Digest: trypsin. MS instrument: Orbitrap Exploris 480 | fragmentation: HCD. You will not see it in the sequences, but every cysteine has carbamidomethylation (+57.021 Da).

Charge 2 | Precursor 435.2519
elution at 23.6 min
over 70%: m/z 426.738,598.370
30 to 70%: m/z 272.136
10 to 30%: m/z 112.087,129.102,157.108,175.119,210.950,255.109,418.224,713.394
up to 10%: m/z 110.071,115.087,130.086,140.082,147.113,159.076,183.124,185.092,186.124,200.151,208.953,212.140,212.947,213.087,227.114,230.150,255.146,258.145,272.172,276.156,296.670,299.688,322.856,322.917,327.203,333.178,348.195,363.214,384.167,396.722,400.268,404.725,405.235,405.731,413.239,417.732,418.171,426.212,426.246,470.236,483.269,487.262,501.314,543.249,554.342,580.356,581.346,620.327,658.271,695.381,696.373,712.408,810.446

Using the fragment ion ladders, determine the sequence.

Since the precursor at m/z 435.2519 has charge 2+, its neutral mass is 868.489 Da.

y series, read from the C-terminus, beginning at water plus a proton (19.018):
y1 175.119: +156.101 = R
y2 272.172: +97.053 = P
y3 400.268: +128.096 = K
y4 501.314: +101.046 = T
y5 598.370: +97.056 = P
y6 713.394: +115.024 = D
Delta (MH+ - last y): 156.10 = R

The b series goes from the N-terminus, and its starting value is a proton (1.007):
b2 272.136: +271.129 = a gap, perhaps D + R
b4 470.236: +198.100 = a gap, perhaps P + T
b6 695.381: +225.145 = a gap, perhaps K + P
Remainder from the last b ion to MH+ minus water: 156.10 = R

Result: RDPTKPR, 868.488 Da (calculated).

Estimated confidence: 99%
Fragment matches:
imm(R-NH3)	112.087
y1-H2O	157.108
y1	175.119
internal DP-CO	185.092
internal TK-H2O	212.140
internal DP	213.087
internal TK	230.150
b2-NH3	255.109
y2-NH3	255.146
b2	272.136
y2	272.172
y5(2+)	299.688
internal PTK	327.203
b6(2+)	348.195
y3	400.268
p-H2O(2+)	426.246
p-NH3(2+)	426.738
b4	470.236
y4	501.314
y5-H2O	580.356
y5-NH3	581.346
y5	598.370
b6	695.381
y6-NH3	696.373
y6	713.394